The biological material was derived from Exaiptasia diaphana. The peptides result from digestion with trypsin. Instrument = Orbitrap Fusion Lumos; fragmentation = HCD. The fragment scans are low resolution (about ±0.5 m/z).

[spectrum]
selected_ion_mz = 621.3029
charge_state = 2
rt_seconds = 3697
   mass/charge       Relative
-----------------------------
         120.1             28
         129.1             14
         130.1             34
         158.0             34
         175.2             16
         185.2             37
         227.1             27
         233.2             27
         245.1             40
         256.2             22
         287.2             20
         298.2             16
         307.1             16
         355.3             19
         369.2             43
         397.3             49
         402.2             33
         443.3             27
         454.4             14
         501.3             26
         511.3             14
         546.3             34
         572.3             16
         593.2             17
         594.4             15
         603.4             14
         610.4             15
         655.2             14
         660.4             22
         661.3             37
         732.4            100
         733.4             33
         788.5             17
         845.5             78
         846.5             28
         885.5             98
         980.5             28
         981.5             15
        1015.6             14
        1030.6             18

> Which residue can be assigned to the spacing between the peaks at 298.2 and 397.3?
Spacing 99.1 -> valine (V), residue mass 99.1.

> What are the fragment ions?
175.2 → y1 +R
546.3 → y4 +LEE
661.3 → y5 +D
732.4 → y6 +A
845.5 → y7 +I
1015.6 → y9 +AV
227.1 → b2 +[-17.0265]-QD
298.2 → b3 +A
397.3 → b4 +V
287.2 → y2-NH3
369.2 → a4
733.4 → y6 isotope
846.5 → y7 isotope

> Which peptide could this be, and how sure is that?
[-17.0265]-QDAVIADLEER [0.99]